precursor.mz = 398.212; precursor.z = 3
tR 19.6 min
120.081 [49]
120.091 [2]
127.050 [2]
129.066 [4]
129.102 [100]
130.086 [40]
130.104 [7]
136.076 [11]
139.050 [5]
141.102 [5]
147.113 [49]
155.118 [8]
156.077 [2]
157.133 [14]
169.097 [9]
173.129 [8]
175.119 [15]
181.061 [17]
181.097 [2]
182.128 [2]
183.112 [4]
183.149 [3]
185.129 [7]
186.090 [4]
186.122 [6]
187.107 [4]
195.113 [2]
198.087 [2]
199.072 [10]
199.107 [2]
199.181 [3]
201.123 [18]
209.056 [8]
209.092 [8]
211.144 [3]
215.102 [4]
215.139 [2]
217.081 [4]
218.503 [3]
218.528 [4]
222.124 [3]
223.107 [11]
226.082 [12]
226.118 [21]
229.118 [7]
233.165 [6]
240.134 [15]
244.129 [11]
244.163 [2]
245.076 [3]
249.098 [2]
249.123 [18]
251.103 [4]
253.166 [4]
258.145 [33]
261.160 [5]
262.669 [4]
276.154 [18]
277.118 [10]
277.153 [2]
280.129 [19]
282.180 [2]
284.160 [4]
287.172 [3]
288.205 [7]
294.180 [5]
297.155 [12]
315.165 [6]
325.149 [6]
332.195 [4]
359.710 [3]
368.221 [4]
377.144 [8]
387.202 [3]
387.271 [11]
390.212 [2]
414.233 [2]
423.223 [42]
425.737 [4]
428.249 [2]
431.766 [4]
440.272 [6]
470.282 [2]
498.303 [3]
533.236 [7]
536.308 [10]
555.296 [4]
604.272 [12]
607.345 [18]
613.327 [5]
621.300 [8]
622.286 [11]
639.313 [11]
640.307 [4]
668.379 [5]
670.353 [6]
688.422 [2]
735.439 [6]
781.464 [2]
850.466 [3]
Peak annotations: 147.113 [y1] | 276.154 [y2] | 423.223 [y3] | 536.308 [y4] | 607.345 [y5] | 735.439 [y6] | 368.221 [y6++] | 850.466 [y7] | 425.737 [y7++] | 284.160 [y7+++] | 129.102 [y1-H2O] | 130.086 [y1-NH3] | 258.145 [y2-H2O] | 359.710 [y6-NH3++] | 226.082 [b2-H2O] | 325.149 [b3-H2O] | 639.313 [b6-H2O] | 315.165 [a3] | 332.195 [int. AIF] | 414.233 [int. VDKA] | 428.249 [int. DKAI] | 120.081 [immonium F] | 130.104 [y1-H2O 13C]
Proposed peptide: ENVDKAIFEK, 0.99
Modified residues: none; Calculated monoisotopic mass: 1191.6136 Da; Explained intensity: 47%; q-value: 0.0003; Measured neutral mass: 1191.614 Da; Cleavage: one end was not made by the enzyme; Stretches of unproven order: E1-V3

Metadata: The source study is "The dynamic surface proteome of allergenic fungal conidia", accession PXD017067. Experimental condition: organism: Alternaria alternata; material: resting conidia. Protein cleavage by trypsin. Acquired on Q Exactive.